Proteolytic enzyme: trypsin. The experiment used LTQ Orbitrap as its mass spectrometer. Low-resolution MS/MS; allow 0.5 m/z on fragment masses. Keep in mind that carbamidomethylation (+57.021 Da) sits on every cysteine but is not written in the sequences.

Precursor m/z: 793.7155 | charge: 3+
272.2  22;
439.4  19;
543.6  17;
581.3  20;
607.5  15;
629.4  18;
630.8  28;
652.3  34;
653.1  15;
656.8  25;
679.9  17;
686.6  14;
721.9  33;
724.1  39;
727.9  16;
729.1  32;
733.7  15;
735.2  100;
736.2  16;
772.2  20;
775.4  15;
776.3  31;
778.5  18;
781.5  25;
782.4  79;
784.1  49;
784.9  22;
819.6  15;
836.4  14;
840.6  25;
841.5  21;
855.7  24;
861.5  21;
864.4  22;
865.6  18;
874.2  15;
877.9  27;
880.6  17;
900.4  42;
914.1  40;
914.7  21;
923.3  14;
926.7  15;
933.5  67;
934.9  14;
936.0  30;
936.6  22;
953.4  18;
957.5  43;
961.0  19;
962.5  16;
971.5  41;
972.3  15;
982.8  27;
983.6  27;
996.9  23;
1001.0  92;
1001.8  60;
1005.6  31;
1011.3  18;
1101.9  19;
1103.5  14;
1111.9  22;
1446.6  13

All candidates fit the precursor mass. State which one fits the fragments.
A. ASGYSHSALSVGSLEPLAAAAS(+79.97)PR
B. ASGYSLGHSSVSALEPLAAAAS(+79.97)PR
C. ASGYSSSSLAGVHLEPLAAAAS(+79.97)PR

C, namely ASGYSSSSLAGVHLEPLAAAAS(+79.97)PR.

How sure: 99%
Fragment ions:
735.2  y(14)^2
1001.0  y(20)^2
933.5  y(9)
957.5  y(19)^2
900.4  b(19)^2
971.5  b(21)^2
914.1  y(18)^2
724.1  b(15)^2
652.3  y(6)
1005.6  b(22)-H3PO4^2
656.8  y(12)^2
855.7  b(18)-H2O^2
272.2  y(2)
864.4  b(18)^2
581.3  y(5)
439.4  y(3)
653.1  y(6) 13C
926.7  b(20)-H2O^2
1103.5  b(23)^2
836.4  y(8)
1446.6  b(15)